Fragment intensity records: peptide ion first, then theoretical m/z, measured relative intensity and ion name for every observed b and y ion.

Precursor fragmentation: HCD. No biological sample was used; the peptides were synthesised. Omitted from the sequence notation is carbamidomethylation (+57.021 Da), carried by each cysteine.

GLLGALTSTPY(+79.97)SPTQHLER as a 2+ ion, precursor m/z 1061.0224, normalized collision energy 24
175.119	60	y1
304.162	20	y2
412.255	150	b5
417.246	20	y3
525.340	160	b6
554.305	50	y4
626.387	170	b7
654.293	40	y10++
713.419	70	b8
798.856	90	y13++
814.467	120	b9
855.398	140	y14++
880.464	80	y7
890.917	60	y15++
919.428	160	y16++
967.496	80	y8
975.970	130	y17++
1154.549	20	b11
1241.581	10	b12
1307.578	999	y10
1408.626	230	y11
1495.658	250	y12
1596.705	200	y13
1709.789	50	y14

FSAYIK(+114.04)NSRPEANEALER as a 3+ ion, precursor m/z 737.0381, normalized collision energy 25
175.119	20	y1
235.108	180	b2
306.145	90	b3
469.208	130	b4
488.283	20	y4
514.754	90	y9++
582.292	90	b5
591.307	200	b9++
592.805	70	y10++
636.321	140	y11++
693.342	380	y12++
704.354	30	b11++
731.368	400	y6
802.405	40	y7
814.411	999	y13++
824.430	60	b6
861.416	20	b14++
870.953	829	y14++
952.485	739	y15++
953.476	330	b16++
988.003	549	y16++
1028.501	230	y9
1031.519	260	y17++

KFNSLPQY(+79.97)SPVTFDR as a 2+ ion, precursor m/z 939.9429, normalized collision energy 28
175.119	90	y1
276.171	20	b2
390.214	20	b3
437.214	20	y3
477.246	20	b4
538.262	100	y4
590.330	370	b5
645.282	100	y10++
734.383	70	y6
815.441	10	b7
821.415	50	y7
1064.445	60	y8
1289.556	999	y10
1341.624	20	b11
1402.640	50	y11
1603.715	20	y13

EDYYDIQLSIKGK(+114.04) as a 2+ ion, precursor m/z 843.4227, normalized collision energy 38
245.077	719	b2
261.156	50	y1
318.177	50	y2
408.140	200	b3
444.269	50	y7++
446.272	999	y3
559.356	230	y4
646.388	410	y5
686.230	70	b5
759.472	290	y6
887.531	120	y7
1000.615	90	y8
1115.642	90	y9
1278.705	40	y10

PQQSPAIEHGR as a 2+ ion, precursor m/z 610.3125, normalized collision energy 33
175.119	60	y1
226.119	999	b2
232.140	100	y2
354.177	320	b3
369.199	270	y3
390.212	120	y7++
433.728	40	y8++
441.209	180	b4
497.757	40	y9++
498.242	220	y4
561.786	30	y10++
611.326	80	y5
682.363	100	y6
722.383	20	b7
779.416	939	y7
851.426	20	b8
866.448	699	y8
988.485	20	b9
994.506	899	y9
1122.565	80	y10

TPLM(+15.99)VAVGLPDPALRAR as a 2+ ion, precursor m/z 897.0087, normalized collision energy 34
175.119	150	y1
199.108	50	b2
312.192	100	b3
459.227	90	b4
558.296	60	b5
629.333	80	b6
667.899	40	y13++
683.431	999	y6
728.401	30	b7
895.511	60	y8
1008.595	30	y9
1065.616	80	y10
1235.722	30	y12

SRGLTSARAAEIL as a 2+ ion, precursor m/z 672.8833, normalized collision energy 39
132.102	521	y1
244.140	348	b2
245.186	261	y2
414.246	174	b4
415.236	261	b8++
415.740	174	y8++
486.273	130	b10++
515.294	174	b5
550.794	999	b11++
602.326	174	b6
607.336	217	b12++
629.367	130	y12++
672.404	130	y6
830.473	348	y8
931.521	565	y9
1044.605	304	y10
1101.626	782	y11